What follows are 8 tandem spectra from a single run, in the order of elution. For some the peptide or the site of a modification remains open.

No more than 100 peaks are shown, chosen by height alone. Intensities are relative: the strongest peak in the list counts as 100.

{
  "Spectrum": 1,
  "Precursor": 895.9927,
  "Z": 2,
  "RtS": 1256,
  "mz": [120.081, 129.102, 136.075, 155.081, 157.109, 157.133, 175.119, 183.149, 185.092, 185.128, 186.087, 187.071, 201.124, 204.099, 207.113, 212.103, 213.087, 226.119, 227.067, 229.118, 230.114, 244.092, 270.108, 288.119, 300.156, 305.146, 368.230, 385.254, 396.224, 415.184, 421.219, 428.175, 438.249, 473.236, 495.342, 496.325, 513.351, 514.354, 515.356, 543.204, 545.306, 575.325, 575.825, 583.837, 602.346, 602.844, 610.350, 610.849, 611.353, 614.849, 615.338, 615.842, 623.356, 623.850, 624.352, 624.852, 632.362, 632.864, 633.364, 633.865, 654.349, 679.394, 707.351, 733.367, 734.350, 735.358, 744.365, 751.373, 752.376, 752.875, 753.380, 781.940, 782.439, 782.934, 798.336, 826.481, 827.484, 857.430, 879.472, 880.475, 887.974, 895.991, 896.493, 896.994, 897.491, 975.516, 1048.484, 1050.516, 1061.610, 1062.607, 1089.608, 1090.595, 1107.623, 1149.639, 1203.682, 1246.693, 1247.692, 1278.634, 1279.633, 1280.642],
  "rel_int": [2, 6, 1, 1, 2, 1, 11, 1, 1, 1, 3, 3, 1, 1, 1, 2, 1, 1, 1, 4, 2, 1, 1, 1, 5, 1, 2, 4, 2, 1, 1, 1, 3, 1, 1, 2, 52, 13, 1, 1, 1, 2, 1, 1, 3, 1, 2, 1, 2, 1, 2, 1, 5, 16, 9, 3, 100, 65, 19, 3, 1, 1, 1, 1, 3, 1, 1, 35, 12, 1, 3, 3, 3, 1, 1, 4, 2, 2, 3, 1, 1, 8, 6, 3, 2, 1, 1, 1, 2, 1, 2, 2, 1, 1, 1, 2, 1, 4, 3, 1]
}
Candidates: {"IDAIDPPSRPTDKPLR": 0.90}
Identified fragments: {"157.11": "y1-H2O", "157.13": "int. AI-CO", "175.12": "y1", "185.09": "int. PS", "185.13": "int. AI", "187.07": "int. DA", "201.12": "a2", "213.09": "int. DP", "229.12": "b2", "300.16": "b3", "368.23": "y3-NH3", "385.25": "y3", "415.18": "int. DAID", "438.25": "int. PPSR", "495.34": "y4-H2O", "496.33": "y4-NH3", "513.35": "y4", "514.35": "y4 isotope", "515.36": "y4 2nd isotope", "575.33": "y10-NH3(2+)", "575.83": "y10-NH3(2+) isotope", "583.84": "y10(2+)", "623.36": "y11-H2O(2+)", "623.85": "y11-NH3(2+)", "624.35": "y11-NH3(2+) isotope", "624.85": "y11-NH3(2+) 2nd isotope", "632.36": "y11(2+)", "632.86": "y11(2+) isotope", "633.36": "y11(2+) 2nd isotope", "633.87": "y11(2+) 3rd isotope", "781.94": "y14(2+)", "782.44": "y14(2+) isotope", "782.93": "y14(2+) 2nd isotope", "826.48": "y7", "827.48": "y7 isotope", "895.99": "precursor(2+)", "896.49": "precursor(2+) isotope", "896.99": "precursor(2+) 2nd isotope", "897.49": "precursor(2+) 3rd isotope", "1149.64": "y10-NH3", "1246.69": "y11-NH3", "1247.69": "y11-NH3 isotope", "1278.63": "b12", "1279.63": "b12 isotope", "1280.64": "b12 2nd isotope"}

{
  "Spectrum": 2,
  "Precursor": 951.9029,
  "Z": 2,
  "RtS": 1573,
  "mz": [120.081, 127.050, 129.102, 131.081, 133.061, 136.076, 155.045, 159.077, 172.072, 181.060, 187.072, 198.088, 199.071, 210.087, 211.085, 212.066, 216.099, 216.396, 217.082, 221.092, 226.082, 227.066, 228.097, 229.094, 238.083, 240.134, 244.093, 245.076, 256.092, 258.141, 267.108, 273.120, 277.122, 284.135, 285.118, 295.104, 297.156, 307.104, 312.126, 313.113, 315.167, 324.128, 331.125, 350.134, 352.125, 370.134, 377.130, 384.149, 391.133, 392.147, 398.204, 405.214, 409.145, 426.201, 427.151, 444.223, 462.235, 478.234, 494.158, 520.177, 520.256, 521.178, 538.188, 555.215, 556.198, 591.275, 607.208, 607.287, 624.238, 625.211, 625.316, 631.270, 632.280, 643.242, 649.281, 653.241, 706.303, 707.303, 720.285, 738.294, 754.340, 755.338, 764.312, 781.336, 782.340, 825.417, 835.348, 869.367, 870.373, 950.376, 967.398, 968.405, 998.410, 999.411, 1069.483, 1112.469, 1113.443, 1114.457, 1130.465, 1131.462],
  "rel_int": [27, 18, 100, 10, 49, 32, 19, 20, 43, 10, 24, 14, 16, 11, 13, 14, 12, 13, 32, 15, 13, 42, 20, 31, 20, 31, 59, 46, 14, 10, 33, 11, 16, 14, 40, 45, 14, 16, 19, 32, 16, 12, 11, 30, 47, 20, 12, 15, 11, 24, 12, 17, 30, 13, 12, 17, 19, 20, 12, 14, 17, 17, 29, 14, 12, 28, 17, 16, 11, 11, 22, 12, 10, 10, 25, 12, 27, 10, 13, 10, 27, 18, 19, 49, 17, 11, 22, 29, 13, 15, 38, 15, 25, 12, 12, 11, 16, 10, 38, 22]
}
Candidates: {"GNGTGGESIYGEKFEDEN": 0.90}
Identified fragments: {"120.08": "F immonium", "133.06": "y1", "136.08": "Y immonium", "155.05": "b2-NH3", "172.07": "b2", "198.09": "int. GTG-H2O", "211.09": "b3-H2O", "212.07": "b3-NH3", "216.10": "int. GTG", "229.09": "b3", "244.09": "y2-H2O", "245.08": "y2-NH3", "273.12": "int. NGT", "297.16": "int. GEK-H2O", "313.11": "b4-NH3", "315.17": "int. GEK", "331.13": "int. GGES", "350.13": "int. YGE", "370.13": "b5-NH3", "377.13": "y3", "392.15": "int. FED", "405.21": "int. EKF", "462.24": "int. GEKF", "555.22": "b7-H2O", "556.20": "b7-NH3", "653.24": "y5", "764.31": "y6-NH3", "781.34": "y6", "782.34": "y6 isotope", "967.40": "y8", "968.41": "y8 isotope", "1113.44": "y9-NH3", "1130.47": "y9", "1131.46": "y9 isotope"}

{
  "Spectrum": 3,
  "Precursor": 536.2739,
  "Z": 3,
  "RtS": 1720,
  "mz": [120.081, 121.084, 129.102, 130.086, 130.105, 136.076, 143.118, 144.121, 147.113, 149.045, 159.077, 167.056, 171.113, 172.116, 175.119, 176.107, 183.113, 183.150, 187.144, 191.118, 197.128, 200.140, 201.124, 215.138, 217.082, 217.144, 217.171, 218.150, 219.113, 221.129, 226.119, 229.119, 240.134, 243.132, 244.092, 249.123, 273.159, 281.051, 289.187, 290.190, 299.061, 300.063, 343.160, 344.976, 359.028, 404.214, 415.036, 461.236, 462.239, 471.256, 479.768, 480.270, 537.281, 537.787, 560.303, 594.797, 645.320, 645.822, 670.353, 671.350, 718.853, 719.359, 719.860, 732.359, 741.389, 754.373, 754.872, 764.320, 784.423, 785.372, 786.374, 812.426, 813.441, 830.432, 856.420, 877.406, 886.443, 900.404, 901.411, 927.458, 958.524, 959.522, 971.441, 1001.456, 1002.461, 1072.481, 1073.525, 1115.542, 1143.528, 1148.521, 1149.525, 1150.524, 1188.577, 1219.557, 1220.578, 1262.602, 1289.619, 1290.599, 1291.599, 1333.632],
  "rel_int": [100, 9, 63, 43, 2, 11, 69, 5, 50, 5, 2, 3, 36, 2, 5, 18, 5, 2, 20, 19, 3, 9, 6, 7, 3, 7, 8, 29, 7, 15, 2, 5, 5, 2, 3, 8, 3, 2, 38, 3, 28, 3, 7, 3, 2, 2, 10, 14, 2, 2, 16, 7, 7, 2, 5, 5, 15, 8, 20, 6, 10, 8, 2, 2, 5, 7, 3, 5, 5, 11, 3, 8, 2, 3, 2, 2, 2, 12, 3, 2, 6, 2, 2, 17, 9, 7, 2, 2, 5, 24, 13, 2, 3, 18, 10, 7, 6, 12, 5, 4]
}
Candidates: {"VAFTDDERLVGDAAK": 0.99}
Identified fragments: {"120.08": "F immonium", "121.08": "F immonium isotope", "129.10": "y1-H2O", "130.09": "y1-NH3", "130.11": "y1-H2O isotope", "143.12": "a2", "144.12": "a2 isotope", "147.11": "y1", "171.11": "b2", "172.12": "b2 isotope", "191.12": "int. AF-CO", "200.14": "y2-H2O", "201.12": "y2-NH3", "217.08": "int. TD", "218.15": "y2", "219.11": "int. AF", "221.13": "int. FT-CO", "244.09": "int. GDA", "249.12": "int. FT", "289.19": "y3", "290.19": "y3 isotope", "343.16": "int. VGDA", "404.21": "y4", "461.24": "y5", "462.24": "y5 isotope", "471.26": "y9-NH3(2+)", "479.77": "y9(2+)", "480.27": "y9(2+) isotope", "560.30": "y6", "594.80": "y11(2+)", "645.32": "y12(2+)", "645.82": "y12(2+) isotope", "718.85": "y13(2+)", "719.36": "y13(2+) isotope", "719.86": "y13(2+) 2nd isotope", "754.37": "y14(2+)", "754.87": "y14(2+) isotope", "958.52": "y9", "959.52": "y9 isotope", "1188.58": "y11"}

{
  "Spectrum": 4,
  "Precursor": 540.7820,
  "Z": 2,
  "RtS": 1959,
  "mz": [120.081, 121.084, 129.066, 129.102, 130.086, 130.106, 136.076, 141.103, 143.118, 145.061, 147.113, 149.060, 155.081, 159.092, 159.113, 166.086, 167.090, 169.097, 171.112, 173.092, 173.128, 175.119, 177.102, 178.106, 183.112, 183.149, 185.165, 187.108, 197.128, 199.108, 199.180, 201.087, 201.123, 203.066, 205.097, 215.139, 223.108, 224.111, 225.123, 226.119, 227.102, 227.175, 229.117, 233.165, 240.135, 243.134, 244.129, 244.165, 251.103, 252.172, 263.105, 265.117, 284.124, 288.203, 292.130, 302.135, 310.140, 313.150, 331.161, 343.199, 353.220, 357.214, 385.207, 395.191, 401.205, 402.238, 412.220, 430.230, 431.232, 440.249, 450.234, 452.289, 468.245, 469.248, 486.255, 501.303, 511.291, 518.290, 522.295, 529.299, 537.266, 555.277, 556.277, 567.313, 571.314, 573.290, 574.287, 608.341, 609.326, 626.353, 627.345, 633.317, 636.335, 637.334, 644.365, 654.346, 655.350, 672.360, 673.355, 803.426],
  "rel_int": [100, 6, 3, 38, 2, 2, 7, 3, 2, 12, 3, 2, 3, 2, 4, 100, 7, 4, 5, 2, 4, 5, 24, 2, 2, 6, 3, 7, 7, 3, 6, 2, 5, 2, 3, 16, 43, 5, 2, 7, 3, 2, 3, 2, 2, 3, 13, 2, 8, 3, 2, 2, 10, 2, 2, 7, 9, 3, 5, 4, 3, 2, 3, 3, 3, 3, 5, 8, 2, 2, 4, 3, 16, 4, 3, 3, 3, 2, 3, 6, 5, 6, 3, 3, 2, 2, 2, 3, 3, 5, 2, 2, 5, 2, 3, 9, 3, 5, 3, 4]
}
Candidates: {"VSIGDSLFDK": 0.70, "anything else": 0.30}
Identified fragments: {"120.08": "F immonium", "121.08": "F immonium isotope", "129.10": "y1-H2O", "130.09": "y1-NH3", "130.11": "y1-H2O isotope", "147.11": "y1", "159.11": "a2", "169.10": "b2-H2O", "187.11": "b2", "244.13": "y2-H2O", "357.21": "b4", "522.30": "y4", "609.33": "y5", "644.37": "a7", "654.35": "b7-H2O", "655.35": "b7-H2O isotope", "672.36": "b7"}

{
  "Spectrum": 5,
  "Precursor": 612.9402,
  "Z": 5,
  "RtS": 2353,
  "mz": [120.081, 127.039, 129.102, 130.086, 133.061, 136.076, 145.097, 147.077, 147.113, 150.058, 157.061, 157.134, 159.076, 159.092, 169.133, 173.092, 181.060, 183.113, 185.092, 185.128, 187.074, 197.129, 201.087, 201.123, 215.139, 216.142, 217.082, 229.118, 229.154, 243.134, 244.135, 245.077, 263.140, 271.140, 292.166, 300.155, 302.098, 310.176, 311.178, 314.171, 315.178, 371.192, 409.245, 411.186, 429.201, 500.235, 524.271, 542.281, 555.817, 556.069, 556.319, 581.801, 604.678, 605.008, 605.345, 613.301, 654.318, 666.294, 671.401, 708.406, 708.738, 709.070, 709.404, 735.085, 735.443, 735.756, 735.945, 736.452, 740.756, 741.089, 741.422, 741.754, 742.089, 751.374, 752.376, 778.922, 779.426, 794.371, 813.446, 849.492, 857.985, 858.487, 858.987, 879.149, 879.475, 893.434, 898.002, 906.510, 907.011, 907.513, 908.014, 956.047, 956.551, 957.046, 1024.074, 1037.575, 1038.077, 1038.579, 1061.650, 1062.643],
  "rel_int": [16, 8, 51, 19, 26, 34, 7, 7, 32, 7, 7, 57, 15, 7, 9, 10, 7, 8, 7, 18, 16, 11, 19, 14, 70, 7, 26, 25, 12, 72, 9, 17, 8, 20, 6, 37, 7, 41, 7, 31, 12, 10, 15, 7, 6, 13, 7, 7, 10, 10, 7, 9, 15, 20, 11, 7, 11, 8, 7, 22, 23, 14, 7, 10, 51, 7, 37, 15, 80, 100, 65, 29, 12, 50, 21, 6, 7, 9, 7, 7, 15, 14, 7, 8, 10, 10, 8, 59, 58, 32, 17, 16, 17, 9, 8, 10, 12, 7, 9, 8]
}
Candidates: {"LEAIDAIDPPSRPTDKPLRLPLQDVYK": 0.99}
Identified fragments: {"129.10": "y1-H2O", "130.09": "y1-NH3", "136.08": "Y immonium", "147.08": "y2-NH3(2+)", "147.11": "y1", "215.14": "a2", "216.14": "a2 isotope", "243.13": "b2", "244.14": "b2 isotope", "292.17": "y2-H2O", "300.16": "int. AID", "310.18": "y2", "311.18": "y2 isotope", "314.17": "b3", "371.19": "int. AIDA", "409.25": "y3", "429.20": "int. EAID", "524.27": "y4", "542.28": "b5", "654.32": "int. PSRPTD", "671.40": "y11(2+)", "708.41": "y18(3+)", "708.74": "y18(3+) isotope", "709.07": "y18(3+) 2nd isotope", "709.40": "y18(3+) 3rd isotope", "735.44": "y12(2+)", "735.95": "y12(2+) isotope", "736.45": "y12(2+) 2nd isotope", "740.76": "y19(3+)", "741.09": "y19(3+) isotope", "741.42": "y19(3+) 2nd isotope", "741.75": "y19(3+) 3rd isotope"}

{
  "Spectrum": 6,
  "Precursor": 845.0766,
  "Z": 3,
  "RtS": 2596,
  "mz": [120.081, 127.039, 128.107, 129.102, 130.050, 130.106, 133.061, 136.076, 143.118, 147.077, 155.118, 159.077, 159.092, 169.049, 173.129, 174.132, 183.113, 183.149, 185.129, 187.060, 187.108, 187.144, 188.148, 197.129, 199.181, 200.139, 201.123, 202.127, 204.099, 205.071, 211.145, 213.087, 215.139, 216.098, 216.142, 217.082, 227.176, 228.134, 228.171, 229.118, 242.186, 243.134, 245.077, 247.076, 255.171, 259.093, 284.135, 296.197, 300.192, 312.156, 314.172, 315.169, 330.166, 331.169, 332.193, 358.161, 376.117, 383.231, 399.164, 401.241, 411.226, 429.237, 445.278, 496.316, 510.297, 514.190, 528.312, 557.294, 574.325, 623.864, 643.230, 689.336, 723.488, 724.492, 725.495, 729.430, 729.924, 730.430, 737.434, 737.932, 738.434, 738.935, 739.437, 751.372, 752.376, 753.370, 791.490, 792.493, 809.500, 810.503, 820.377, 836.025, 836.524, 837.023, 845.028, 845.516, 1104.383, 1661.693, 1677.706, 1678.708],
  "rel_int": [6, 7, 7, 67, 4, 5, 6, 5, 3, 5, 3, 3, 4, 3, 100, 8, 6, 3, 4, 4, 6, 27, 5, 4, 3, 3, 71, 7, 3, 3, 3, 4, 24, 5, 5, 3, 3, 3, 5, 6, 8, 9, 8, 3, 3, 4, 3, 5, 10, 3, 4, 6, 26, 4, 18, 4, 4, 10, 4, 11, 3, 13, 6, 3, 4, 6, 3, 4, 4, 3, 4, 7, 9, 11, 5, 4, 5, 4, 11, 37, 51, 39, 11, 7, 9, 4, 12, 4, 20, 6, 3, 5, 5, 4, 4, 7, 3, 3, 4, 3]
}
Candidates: {"SIVTLDVKPWDDETNMDELKAN": 0.99}
Identified fragments: {"133.06": "y1", "159.09": "W immonium", "173.13": "a2", "174.13": "a2 isotope", "183.11": "b2-H2O", "201.12": "b2", "202.13": "b2 isotope", "204.10": "y2", "300.19": "b3", "312.16": "int. TLD-H2O", "315.17": "y3-NH3", "330.17": "int. TLD", "331.17": "int. TLD isotope", "332.19": "y3", "358.16": "int. DEL", "376.12": "int. MDE", "383.23": "b4-H2O", "399.16": "int. PWD", "401.24": "b4", "429.24": "int. VTLD", "445.28": "y4", "496.32": "b5-H2O", "514.19": "int. PWDD", "557.29": "y5-NH3", "574.33": "y5", "1677.71": "y14", "1678.71": "y14 isotope"}

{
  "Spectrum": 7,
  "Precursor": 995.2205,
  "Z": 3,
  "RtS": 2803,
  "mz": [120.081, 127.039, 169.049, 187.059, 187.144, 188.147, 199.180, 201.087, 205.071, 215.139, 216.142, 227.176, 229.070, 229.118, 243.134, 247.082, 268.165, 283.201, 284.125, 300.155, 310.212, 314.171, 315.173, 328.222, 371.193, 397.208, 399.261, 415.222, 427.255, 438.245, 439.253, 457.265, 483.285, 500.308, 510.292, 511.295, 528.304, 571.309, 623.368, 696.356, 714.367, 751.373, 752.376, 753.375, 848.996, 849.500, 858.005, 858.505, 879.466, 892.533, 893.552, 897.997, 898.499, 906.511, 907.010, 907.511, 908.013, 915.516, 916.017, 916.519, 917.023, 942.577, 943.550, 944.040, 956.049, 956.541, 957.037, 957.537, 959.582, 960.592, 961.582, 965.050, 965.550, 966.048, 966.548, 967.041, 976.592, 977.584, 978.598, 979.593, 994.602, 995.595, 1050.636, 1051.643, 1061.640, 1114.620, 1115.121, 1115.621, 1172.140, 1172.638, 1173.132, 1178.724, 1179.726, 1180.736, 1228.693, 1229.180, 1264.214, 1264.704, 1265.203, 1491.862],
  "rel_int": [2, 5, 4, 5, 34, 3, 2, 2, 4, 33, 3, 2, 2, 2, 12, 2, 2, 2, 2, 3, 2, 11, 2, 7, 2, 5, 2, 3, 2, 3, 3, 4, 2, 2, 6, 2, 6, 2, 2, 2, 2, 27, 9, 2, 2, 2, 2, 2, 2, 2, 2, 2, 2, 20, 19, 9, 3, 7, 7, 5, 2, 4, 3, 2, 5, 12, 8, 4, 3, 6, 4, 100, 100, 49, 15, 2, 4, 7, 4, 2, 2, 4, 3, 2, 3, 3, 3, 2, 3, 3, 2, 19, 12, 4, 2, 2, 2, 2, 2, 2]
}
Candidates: {"TLLEAIDAIDPPSRPTDKPLRLPLQDV": 0.90}
Identified fragments: {"187.14": "a2", "188.15": "a2 isotope", "199.18": "int. LL-CO", "201.09": "int. EA", "215.14": "b2", "216.14": "b2 isotope", "227.18": "int. LL", "229.12": "int. ID", "243.13": "int. LE", "300.16": "int. AID", "310.21": "b3-H2O", "314.17": "int. LEA", "315.17": "int. LEA isotope", "328.22": "b3", "371.19": "int. AIDA", "397.21": "int. AIDP", "427.26": "int. LLEA", "438.25": "int. PPSR", "457.27": "b4", "500.31": "a5", "510.29": "b5-H2O", "511.30": "b5-H2O isotope", "528.30": "b5", "571.31": "y5", "956.05": "y17-H2O(2+)", "956.54": "y17-NH3(2+)", "957.04": "y17-NH3(2+) isotope", "957.54": "y17-NH3(2+) 2nd isotope", "965.05": "y17(2+)", "965.55": "y17(2+) isotope", "966.05": "y17(2+) 2nd isotope", "966.55": "y17(2+) 3rd isotope", "1050.64": "y9", "1051.64": "y9 isotope", "1114.62": "y20(2+)", "1115.12": "y20(2+) isotope", "1115.62": "y20(2+) 2nd isotope", "1172.14": "y21(2+)", "1172.64": "y21(2+) isotope", "1173.13": "y21(2+) 2nd isotope", "1178.72": "y10", "1179.73": "y10 isotope", "1180.74": "y10 2nd isotope", "1228.69": "y22(2+)", "1264.21": "y23(2+)", "1491.86": "y13"}

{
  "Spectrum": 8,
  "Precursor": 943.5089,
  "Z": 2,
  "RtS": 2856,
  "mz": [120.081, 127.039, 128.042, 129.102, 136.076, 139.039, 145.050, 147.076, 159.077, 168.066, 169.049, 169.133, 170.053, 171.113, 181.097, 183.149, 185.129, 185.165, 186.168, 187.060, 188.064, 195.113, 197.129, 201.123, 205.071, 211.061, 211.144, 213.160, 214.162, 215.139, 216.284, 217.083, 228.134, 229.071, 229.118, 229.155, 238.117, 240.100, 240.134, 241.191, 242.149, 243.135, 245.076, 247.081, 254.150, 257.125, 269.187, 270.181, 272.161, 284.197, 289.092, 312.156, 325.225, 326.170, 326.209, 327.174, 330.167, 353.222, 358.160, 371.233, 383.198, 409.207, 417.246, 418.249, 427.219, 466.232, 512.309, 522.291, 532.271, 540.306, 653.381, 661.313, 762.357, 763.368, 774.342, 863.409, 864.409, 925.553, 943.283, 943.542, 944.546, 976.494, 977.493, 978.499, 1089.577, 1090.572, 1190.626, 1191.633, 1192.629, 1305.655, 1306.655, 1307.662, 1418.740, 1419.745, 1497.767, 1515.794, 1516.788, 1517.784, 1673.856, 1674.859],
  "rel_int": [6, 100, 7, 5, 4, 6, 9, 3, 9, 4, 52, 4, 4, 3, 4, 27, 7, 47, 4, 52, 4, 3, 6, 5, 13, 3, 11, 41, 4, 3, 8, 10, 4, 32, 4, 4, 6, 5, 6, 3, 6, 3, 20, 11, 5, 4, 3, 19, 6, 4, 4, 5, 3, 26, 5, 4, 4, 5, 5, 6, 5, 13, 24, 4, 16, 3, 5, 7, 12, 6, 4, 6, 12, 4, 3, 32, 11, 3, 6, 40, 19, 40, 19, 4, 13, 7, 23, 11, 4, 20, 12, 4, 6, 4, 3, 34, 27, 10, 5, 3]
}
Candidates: {"VLGTPIDTIITTEDREL": 0.99}
Identified fragments: {"185.17": "a2", "186.17": "a2 isotope", "213.16": "b2", "214.16": "b2 isotope", "243.14": "y2-H2O", "254.15": "int. LGT-H2O", "270.18": "b3", "272.16": "int. LGT", "312.16": "int. IDT-H2O", "326.17": "int. PID", "327.17": "int. PID isotope", "330.17": "int. IDT", "353.22": "b4-H2O", "371.23": "b4", "417.25": "y3", "418.25": "y3 isotope", "427.22": "int. TPID", "532.27": "y4", "540.31": "int. PIDTI", "661.31": "y5", "762.36": "y6", "863.41": "y7", "864.41": "y7 isotope", "976.49": "y8", "977.49": "y8 isotope", "978.50": "y8 2nd isotope", "1089.58": "y9", "1090.57": "y9 isotope", "1190.63": "y10", "1191.63": "y10 isotope", "1192.63": "y10 2nd isotope", "1305.66": "y11", "1306.66": "y11 isotope", "1307.66": "y11 2nd isotope", "1418.74": "y12", "1419.75": "y12 isotope", "1497.77": "y13-H2O", "1515.79": "y13", "1516.79": "y13 isotope", "1517.78": "y13 2nd isotope", "1673.86": "y15", "1674.86": "y15 isotope"}

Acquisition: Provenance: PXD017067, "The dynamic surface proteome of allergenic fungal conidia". Live conidia washed in ammonium bicarbonate, shaved with trypsin for 5 min, filtered and dried; secreted proteins purified by C4 SPE and digested. Nano-RSLC C18 reversed-phase, Q Exactive Plus/HF, positive mode, Top10 DDA with HCD. Recorded for this sample: organism: Alternaria alternata; material: resting conidia. Cleaved with trypsin.